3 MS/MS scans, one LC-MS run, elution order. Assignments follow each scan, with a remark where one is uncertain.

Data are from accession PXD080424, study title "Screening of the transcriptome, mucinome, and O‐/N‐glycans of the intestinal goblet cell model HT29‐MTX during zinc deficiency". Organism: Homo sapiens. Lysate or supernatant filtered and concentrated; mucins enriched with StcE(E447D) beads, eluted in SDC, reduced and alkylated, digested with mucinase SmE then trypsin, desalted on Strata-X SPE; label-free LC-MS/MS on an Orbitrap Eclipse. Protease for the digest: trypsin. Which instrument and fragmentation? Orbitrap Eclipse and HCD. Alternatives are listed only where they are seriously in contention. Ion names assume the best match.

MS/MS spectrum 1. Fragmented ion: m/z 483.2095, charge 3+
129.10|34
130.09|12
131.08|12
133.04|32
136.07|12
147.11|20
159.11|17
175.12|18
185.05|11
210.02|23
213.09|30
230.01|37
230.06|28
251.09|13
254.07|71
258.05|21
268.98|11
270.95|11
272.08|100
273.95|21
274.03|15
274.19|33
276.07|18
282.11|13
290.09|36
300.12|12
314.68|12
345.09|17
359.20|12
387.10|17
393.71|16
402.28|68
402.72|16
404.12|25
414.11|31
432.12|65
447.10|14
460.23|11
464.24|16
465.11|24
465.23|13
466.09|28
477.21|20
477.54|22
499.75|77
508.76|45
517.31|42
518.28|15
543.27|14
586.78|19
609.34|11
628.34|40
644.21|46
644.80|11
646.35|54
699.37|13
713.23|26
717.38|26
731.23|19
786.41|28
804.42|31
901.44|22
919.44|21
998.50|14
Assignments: 147.11 (y(1) +K), 402.28 (y(3) +VR), 517.31 (y(4) +D), 646.35 (y(5) +E), 717.38 (y(6) +A), 359.20 (y(6)^2), 804.42 (y(7) +S), 402.72 (y(7)^2), 919.44 (y(8) +D), 460.23 (y(8)^2), 508.76 (y(9)^2 +P), 543.27 (y(10)^2 +S[Dehydrated]), 586.78 (y(11)^2 +S), 276.07 (b(2) +C[Carbamidomethyl]D), 432.12 (b(4) +SS[Dehydrated]), 731.23 (b(7) +PDS), 129.10 (y(1)-18), 130.09 (y(1)-17), 628.34 (y(5)-18), 314.68 (y(5)-18^2), 699.37 (y(6)-18), 786.41 (y(7)-18), 393.71 (y(7)-18^2), 901.44 (y(8)-18), 998.50 (y(9)-18), 499.75 (y(9)-18^2), 258.05 (b(2)-18), 345.09 (b(3)-18), 414.11 (b(4)-18), 713.23 (b(7)-18), 133.04 (a(1)), 404.12 (a(4)), 477.21 (precursor-18^3), 477.54 (precursor-17^3), 213.09 (int(PD)), 282.11 (int(S[Dehydrated]PD)), 300.12 (int(PDS))
Call: C[Carbamidomethyl]DSS[Dehydrated]PDSAEDVRK (confidence 0.45); alternatively C[Carbamidomethyl]DSSPD[Dehydrated]SAEDVRK (confidence 0.30); alternatively C[Carbamidomethyl]DSSPDS[Dehydrated]AEDVRK (confidence 0.05); alternatively something else (confidence 0.20)
Too few site-determining ions to place the modification firmly.
Observed mass: 1446.607 Da

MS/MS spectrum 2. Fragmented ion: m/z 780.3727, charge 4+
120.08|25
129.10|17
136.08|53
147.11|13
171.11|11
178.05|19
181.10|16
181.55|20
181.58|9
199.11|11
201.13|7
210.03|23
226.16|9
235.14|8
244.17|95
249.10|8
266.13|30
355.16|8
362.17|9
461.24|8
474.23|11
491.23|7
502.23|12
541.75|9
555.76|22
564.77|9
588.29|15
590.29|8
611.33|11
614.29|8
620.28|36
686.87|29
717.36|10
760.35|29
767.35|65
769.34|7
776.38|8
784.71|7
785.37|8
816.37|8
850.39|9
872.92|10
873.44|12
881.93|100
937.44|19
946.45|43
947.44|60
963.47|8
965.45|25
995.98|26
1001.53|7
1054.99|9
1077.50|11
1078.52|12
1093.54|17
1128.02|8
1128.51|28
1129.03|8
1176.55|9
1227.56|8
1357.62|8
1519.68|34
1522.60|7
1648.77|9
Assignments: 147.11 (y(1) +K), 244.17 (y(2) +P), 1093.54 (y(9)), 881.93 (y(15)^2), 588.29 (y(15)^3), 946.45 (y(16)^2 +E), 995.98 (y(17)^2 +V), 1077.50 (y(18)^2 +Y), 1128.02 (y(19)^2 +T), 1176.55 (y(20)^2 +P), 784.71 (y(20)^3), 266.13 (b(2) +HQ), 491.23 (b(4) +PQ), 620.28 (b(5) +E), 767.35 (b(6) +F), 965.45 (b(8) +PT), 1128.51 (b(9) +Y), 564.77 (b(9)^2), 1227.56 (b(10) +V), 614.29 (b(10)^2), 129.10 (y(1)-18), 226.16 (y(2)-18), 235.14 (y(4)-18^2), 1648.77 (y(14)-17), 872.92 (y(15)-18^2), 937.44 (y(16)-18^2), 249.10 (b(2)-17), 947.44 (b(8)-18), 474.23 (b(8)-18^2), 555.76 (b(9)-18^2), 769.34 (b(13)-17^2), 171.11 (int(PT-28)), 181.10 (int(PT-18)), 199.11 (int(PT)), 355.16 (int(PQE)), 362.17 (int(PTY)), 461.24 (int(PTYV)), 502.23 (int(PQEF)), 120.08 (F immonium), 136.08 (Y immonium)
Call: HQPQEFPTYVEPTNDEICEAFRKDPK (confidence 0.90)
Bonds covered: 12 of 25 | Observed mass: 3117.462 Da

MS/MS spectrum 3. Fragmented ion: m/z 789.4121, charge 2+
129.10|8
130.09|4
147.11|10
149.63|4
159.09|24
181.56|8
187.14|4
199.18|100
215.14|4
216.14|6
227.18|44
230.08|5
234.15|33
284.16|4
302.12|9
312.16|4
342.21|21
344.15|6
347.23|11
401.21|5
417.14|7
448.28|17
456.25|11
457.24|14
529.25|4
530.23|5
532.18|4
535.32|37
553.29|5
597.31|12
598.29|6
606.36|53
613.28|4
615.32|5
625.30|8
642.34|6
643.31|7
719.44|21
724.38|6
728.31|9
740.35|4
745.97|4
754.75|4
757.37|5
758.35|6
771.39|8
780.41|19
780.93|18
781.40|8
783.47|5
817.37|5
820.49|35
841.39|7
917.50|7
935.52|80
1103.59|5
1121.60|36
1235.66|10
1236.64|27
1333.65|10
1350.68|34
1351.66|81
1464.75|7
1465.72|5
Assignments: 147.11 (y(1) +K), 234.15 (y(2) +S), 347.23 (y(3) +L), 448.28 (y(4) +T), 535.32 (y(5) +S), 606.36 (y(6) +A), 719.44 (y(7) +L), 820.49 (y(8) +T), 935.52 (y(9) +D), 1121.60 (y(10) +W), 1236.64 (y(11) +N[Deamidated]), 1351.66 (y(12) +D), 1464.75 (y(13) +L), 227.18 (b(2) +LL), 342.21 (b(3) +D), 457.24 (b(4) +N[Deamidated]), 643.31 (b(5) +W), 758.35 (b(6) +D), 130.09 (y(1)-17), 216.14 (y(2)-18), 917.50 (y(9)-18), 1103.59 (y(10)-18), 1333.65 (y(12)-18), 625.30 (b(5)-18), 841.39 (b(7)-18), 199.18 (a(2)), 615.32 (a(5)), 780.41 (precursor-18^2), 215.14 (int(TL)), 302.12 (int(N[Deamidated]W)), 344.15 (int(LDN[Deamidated])), 401.21 (int(DTLA)), 417.14 (int(DN[Deamidated]W)), 532.18 (int(DN[Deamidated]WD)), 159.09 (W immonium)
Call: LLDN[Deamidated]WDTLASTLSK (confidence 0.98)
Bonds covered: 13 of 13 | Protein match: Apolipoprotein A-I (APOA1, P15497) | Protein's organism: Bos taurus | Observed mass: 1576.810 Da